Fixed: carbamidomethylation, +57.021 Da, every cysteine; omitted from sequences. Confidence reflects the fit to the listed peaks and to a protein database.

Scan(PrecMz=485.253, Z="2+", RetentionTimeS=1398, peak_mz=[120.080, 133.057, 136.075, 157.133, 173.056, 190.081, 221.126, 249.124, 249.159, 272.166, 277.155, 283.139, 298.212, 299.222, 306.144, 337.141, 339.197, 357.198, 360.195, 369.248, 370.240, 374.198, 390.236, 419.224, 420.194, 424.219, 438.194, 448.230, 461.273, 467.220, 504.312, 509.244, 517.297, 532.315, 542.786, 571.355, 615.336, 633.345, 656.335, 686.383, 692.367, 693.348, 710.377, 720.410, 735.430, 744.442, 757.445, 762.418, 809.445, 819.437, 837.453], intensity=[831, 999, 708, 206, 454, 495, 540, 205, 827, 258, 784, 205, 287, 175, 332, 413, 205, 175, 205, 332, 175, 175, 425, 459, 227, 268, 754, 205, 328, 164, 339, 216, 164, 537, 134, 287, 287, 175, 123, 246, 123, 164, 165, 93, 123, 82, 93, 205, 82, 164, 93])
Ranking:
#1 YLLAATFGN, 99%
Modified residues: none
Theoretical neutral mass: 968.4967 Da
Explained intensity: 71%
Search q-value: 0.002
Neutral mass: 968.491 Da
Termini: one end was not made by the enzyme
Fragment annotation: y1 +N = 133.057 | y2 +G = 190.081 | y3 +F = 337.141 | y4 +T = 438.194 | y5 +A = 509.244 | y7 +LA = 693.348 | b2 +YL = 277.155 | b3 +L = 390.236 | b4 +A = 461.273 | b5 +A = 532.315 | b6 +T = 633.345 | b8 +FG = 837.453 | y2-NH3 = 173.056 | y4-H2O = 420.194 | b6-H2O = 615.336 | b7-H2O = 762.418 | b8-H2O = 819.437 | a2 = 249.159 | a5 = 504.312 | a8 = 809.445 | internal TF-CO = 221.126 | internal TF = 249.124 | internal LLA = 298.212 | internal TFG = 306.144 | internal LLAA = 369.248 | imm F = 120.080 | imm Y = 136.075

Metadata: Sample details: organism: Mycobacterium bovis BCG; medium: Sauton medium; extract: SDS-PAGE gel band, in-gel trypsin digest. The proteins had been digested by trypsin. Which instrument? TripleTOF 5600.